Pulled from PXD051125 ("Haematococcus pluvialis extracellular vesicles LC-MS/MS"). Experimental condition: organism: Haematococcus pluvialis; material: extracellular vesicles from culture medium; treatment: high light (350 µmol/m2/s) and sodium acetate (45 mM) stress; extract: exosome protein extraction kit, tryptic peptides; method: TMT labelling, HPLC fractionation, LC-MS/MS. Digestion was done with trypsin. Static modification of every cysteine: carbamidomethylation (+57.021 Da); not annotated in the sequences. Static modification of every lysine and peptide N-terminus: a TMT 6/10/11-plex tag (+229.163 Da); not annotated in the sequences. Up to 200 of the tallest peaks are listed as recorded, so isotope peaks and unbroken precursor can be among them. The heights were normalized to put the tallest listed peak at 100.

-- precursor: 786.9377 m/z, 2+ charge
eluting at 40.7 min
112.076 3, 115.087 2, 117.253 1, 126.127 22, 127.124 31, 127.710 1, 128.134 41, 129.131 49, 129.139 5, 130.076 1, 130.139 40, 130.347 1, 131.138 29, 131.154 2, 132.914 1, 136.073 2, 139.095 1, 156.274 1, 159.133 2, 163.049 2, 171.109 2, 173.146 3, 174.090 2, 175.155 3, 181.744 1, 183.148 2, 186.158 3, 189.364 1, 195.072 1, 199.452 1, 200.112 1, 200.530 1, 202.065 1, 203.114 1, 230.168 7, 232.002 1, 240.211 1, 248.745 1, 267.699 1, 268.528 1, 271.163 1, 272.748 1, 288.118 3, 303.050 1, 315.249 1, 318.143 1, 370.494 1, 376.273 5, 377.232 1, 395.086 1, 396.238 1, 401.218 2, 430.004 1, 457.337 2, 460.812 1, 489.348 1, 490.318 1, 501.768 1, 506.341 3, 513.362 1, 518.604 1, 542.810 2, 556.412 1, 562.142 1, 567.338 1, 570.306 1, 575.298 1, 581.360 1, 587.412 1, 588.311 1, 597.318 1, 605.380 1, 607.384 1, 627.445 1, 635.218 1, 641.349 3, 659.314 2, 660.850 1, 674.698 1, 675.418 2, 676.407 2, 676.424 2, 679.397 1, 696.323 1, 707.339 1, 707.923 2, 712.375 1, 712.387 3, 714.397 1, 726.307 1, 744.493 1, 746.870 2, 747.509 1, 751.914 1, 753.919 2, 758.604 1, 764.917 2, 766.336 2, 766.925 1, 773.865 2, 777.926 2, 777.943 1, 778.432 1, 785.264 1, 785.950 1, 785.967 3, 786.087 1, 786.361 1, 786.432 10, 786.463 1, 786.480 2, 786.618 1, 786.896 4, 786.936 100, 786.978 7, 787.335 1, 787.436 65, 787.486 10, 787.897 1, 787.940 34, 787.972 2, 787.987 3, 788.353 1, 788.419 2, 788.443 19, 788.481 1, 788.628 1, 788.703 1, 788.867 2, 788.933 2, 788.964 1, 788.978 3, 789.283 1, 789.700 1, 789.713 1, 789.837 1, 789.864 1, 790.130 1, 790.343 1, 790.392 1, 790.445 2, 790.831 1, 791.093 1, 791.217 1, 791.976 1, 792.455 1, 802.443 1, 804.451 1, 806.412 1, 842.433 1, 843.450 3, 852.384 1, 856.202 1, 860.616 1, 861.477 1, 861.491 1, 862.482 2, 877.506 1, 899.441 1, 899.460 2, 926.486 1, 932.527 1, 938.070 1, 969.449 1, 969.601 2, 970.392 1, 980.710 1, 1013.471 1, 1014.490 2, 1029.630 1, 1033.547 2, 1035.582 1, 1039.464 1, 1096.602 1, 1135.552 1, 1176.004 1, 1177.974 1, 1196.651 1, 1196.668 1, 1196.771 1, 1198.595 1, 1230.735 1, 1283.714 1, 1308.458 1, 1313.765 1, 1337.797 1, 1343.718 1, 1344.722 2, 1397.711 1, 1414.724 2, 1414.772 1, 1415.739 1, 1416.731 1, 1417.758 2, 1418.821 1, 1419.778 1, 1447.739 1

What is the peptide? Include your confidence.
FYTAADDALK (confidence 0.99)

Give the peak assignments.
376.273 is y1, 675.418 is y4, 790.445 is y5, 861.491 is y6, 932.527 is y7, 1196.651 is y9, 377.232 is b1, 641.349 is b3, 712.387 is b4, 1013.471 is b7, 777.926 is p-18^2+, 786.936 is p^2+, 136.073 is imm Y, 230.168 is whole tag, 126.127 is reporter, 127.124 is reporter, 128.134 is reporter, 129.131 is reporter, 129.139 is reporter, 130.139 is reporter, 131.138 is reporter, 676.424 is y4 iso1, 778.432 is p-18^2+ iso1, 787.436 is p^2+ iso1, 787.940 is p^2+ iso2

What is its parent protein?
Hydroxyproline O-arabinosyltransferase-like domain-containing protein (HaLaN_16946, A0A699ZMD0, Haematococcus lacustris), residues 537 to 546; number of other genes with the same peptide: 1.

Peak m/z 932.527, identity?
m/z 932.527 represents y7, namely the last 7 residues (AADDALK), charge 1+.

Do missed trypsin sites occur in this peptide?
Zero missed sites.